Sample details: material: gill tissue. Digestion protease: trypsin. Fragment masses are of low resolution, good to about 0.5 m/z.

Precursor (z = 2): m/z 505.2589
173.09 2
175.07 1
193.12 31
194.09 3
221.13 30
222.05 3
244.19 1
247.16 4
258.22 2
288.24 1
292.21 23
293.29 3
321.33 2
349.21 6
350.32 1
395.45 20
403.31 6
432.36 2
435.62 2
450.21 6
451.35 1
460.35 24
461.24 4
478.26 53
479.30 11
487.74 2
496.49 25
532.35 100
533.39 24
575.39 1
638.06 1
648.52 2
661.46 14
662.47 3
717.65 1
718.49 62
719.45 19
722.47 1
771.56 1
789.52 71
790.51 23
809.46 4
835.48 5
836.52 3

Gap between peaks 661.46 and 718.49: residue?
The gap comes to 57.03. The residue that fits is glycine (G), residue mass 57.02.

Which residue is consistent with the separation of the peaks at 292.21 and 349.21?
The spacing of 57.00 matches glycine (G), whose residue mass is 57.02.

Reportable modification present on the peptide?
No reportable modification.

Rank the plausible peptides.
GYAGEPFLR
How sure: 0.99

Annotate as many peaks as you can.
193.12 (a2) | 221.13 (b2) | 288.24 (y2) | 292.21 (b3) | 349.21 (b4) | 350.32 (b4+i) | 395.45 (y7^2) | 450.21 (a5) | 460.35 (b5-18) | 478.26 (b5) | 479.30 (b5+i) | 496.49 (precursor-18^2) | 532.35 (y4) | 533.39 (y4+i) | 661.46 (y5) | 662.47 (y5+i) | 718.49 (y6) | 719.45 (y6+i) | 789.52 (y7) | 790.51 (y7+i) | 835.48 (b8) | 836.52 (b8+i)

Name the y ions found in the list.
y2, y4, y5, y6 and y7.